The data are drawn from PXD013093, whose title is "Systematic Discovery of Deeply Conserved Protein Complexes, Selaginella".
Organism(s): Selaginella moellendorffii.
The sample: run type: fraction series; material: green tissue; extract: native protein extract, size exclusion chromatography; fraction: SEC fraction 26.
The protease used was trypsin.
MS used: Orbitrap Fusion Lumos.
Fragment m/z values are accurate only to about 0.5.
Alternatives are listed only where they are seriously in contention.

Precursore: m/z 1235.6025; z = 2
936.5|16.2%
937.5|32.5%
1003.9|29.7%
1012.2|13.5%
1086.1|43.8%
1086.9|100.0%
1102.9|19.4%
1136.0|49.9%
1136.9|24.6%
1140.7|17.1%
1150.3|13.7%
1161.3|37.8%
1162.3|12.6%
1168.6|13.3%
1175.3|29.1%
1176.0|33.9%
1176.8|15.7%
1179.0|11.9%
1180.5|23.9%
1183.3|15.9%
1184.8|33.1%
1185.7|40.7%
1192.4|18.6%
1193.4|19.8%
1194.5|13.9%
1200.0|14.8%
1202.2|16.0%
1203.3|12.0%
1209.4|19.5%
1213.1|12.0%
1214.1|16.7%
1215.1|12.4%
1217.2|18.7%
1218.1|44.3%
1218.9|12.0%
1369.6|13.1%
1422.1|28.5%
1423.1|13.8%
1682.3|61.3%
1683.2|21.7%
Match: QGMGVTGGTPYGFDVGSSDQGLVLK [possible, 60%] or something unlisted [possible, 40%]
Fragment assignments: y10 at 1003.9; y11 at 1102.9; y12-H2O at 1200.0; y12 at 1218.1; y14 at 1422.1; y14 iso1 at 1423.1; y16 at 1682.3; y16 iso1 at 1683.2